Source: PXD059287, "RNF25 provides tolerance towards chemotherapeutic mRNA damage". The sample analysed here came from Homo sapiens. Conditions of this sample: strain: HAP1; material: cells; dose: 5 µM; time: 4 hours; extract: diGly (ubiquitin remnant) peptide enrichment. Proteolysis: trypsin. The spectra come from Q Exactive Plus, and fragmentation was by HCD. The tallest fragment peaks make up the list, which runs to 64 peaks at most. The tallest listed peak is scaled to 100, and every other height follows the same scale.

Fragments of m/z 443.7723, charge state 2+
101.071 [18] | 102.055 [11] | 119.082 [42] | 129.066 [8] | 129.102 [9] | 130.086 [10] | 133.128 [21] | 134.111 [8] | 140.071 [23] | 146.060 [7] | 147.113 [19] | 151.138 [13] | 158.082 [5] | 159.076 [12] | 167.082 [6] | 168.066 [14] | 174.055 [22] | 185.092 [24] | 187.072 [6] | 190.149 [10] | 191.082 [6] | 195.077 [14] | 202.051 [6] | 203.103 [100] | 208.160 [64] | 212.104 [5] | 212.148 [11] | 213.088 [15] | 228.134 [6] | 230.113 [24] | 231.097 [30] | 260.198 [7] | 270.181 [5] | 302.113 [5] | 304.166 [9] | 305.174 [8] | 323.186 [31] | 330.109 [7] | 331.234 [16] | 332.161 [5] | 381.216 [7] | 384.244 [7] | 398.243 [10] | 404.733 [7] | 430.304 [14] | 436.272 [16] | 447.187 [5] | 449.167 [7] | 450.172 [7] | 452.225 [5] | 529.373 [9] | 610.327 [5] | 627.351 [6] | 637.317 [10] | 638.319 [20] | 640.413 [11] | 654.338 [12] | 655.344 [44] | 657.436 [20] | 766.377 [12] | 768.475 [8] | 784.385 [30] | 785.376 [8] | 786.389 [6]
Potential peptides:
#1 TQQVVAIK (confidence 0.99)
Precursor error: +1.9 ppm
Bond coverage: 6 of 7
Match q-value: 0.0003
Protein match: Serine/threonine-protein kinase 26 (STK26, Q9P289)
Measured neutral mass: 885.530 Da
Order taken from the database: T1-Q2
Fragment matches:
101.071 [18] = immonium Q | 102.055 [11] = unassigned | 119.082 [42] = unassigned | 129.066 [8] = unassigned | 129.102 [9] = y1-H2O | 130.086 [10] = y1-NH3 | 133.128 [21] = unassigned | 134.111 [8] = unassigned | 140.071 [23] = unassigned | 146.060 [7] = unassigned | 147.113 [19] = y1 | 151.138 [13] = unassigned | 158.082 [5] = unassigned | 159.076 [12] = unassigned | 167.082 [6] = unassigned | 168.066 [14] = unassigned | 174.055 [22] = unassigned | 185.092 [24] = unassigned | 187.072 [6] = unassigned | 190.149 [10] = unassigned | 191.082 [6] = unassigned | 195.077 [14] = unassigned | 202.051 [6] = unassigned | 203.103 [100] = unassigned | 208.160 [64] = unassigned | 212.104 [5] = b2-H2O | 212.148 [11] = unassigned | 213.088 [15] = b2-NH3 | 228.134 [6] = unassigned | 230.113 [24] = b2 | 231.097 [30] = unassigned | 260.198 [7] = y2 | 270.181 [5] = unassigned | 302.113 [5] = unassigned | 304.166 [9] = unassigned | 305.174 [8] = unassigned | 323.186 [31] = unassigned | 330.109 [7] = unassigned | 331.234 [16] = y3 | 332.161 [5] = unassigned | 381.216 [7] = unassigned | 384.244 [7] = unassigned | 398.243 [10] = unassigned | 404.733 [7] = unassigned | 430.304 [14] = y4 | 436.272 [16] = unassigned | 447.187 [5] = unassigned | 449.167 [7] = unassigned | 450.172 [7] = unassigned | 452.225 [5] = unassigned | 529.373 [9] = y5 | 610.327 [5] = b6-NH3 | 627.351 [6] = b6 | 637.317 [10] = unassigned | 638.319 [20] = unassigned | 640.413 [11] = y6-NH3 | 654.338 [12] = unassigned | 655.344 [44] = unassigned | 657.436 [20] = y6 | 766.377 [12] = unassigned | 768.475 [8] = y7-NH3 | 784.385 [30] = unassigned | 785.376 [8] = unassigned | 786.389 [6] = unassigned